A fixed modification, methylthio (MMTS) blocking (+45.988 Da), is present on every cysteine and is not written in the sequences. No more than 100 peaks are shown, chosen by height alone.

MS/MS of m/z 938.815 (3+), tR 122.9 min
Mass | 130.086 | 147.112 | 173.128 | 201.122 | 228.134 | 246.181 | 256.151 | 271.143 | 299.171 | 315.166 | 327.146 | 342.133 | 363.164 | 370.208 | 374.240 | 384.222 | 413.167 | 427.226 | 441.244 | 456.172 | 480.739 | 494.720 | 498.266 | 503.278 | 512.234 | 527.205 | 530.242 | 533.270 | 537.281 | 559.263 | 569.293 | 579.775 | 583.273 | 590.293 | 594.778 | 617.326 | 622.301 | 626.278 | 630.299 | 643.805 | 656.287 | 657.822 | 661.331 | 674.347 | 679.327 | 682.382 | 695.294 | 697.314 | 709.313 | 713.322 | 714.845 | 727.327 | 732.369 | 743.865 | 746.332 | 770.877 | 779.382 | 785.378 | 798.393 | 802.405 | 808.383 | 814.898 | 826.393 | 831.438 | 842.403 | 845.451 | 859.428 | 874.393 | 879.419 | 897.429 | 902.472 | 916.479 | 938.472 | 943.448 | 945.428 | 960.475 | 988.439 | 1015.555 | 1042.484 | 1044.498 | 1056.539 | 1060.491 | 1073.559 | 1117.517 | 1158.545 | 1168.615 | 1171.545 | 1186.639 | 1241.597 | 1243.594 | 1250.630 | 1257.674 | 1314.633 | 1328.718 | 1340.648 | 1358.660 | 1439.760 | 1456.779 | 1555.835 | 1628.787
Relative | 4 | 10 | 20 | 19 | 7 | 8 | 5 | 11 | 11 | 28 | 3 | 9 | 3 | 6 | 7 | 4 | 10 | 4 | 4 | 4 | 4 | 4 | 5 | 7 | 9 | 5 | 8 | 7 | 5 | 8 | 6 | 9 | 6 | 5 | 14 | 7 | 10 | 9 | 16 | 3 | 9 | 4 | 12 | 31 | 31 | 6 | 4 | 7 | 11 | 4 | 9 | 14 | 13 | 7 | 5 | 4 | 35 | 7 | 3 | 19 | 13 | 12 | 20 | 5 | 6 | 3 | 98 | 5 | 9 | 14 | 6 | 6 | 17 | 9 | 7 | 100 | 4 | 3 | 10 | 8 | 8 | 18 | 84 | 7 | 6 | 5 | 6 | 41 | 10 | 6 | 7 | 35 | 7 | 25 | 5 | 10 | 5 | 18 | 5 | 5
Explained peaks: y1-NH3 130.086, y1 147.112, a2 173.128, b2 201.122, int(IN) 228.134, y2 246.181, int(AVQ) 299.171, b3 315.166, int(AYGA) 363.164, int(AAVQ) 370.208, y3 374.240, int(QAAI) 384.222, int(PDEA) 413.167, int(NPDE) 456.172, y9^2 480.739, y4 503.278, int(PDEAV) 512.234, y10^2 537.281, int(PDEAVA) 583.273, y5 617.326, b6 656.287, y6 674.347, b7-H2O 709.313, b7 727.327, y7-NH3 785.378, a8 798.393, y7 802.405, b8-H2O 808.383, b8 826.393, y8-NH3 842.403, y8 859.428, b9-H2O 879.419, b9 897.429, y9-NH3 943.448, y9 960.475, b10-H2O 1042.484, y10-NH3 1056.539, b10 1060.491, y10 1073.559, b11 1117.517, y11-H2O 1168.615, y11 1186.639, y25^2 1250.630, y12 1257.674, y13 1328.718, b14-H2O 1340.648, b14 1358.660, y14-NH3 1439.760, y14 1456.779, y15 1555.835, b17 1628.787
Best hit: SINPDEAVAYGAAVQAAILTGQGNEQVK
Confidence: secure
Also possible: none found
Modified residues: none; Chemical formula: C121H196N34O43; Monoisotopic mass: 2813.4196 Da; Backbone bonds with an ion: 23 of 27; Observed mass: 2813.423 Da; Order not shown by the fragments: S1-I2, P4-E6

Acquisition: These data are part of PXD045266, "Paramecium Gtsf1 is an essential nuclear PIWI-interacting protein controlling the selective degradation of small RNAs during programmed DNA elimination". Source organism: Paramecium triaurelia. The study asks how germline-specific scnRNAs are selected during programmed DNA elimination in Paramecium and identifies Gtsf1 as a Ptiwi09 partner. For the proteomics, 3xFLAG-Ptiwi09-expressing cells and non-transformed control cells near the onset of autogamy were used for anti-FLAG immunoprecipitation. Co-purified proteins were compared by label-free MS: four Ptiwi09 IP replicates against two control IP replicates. The sample: strain: 51; material: whole cells; time: about 1.5 h before onset of autogamy; extract: anti-FLAG immunoprecipitation. Proteolytic enzyme: trypsin. Instrument = LTQ Orbitrap Elite.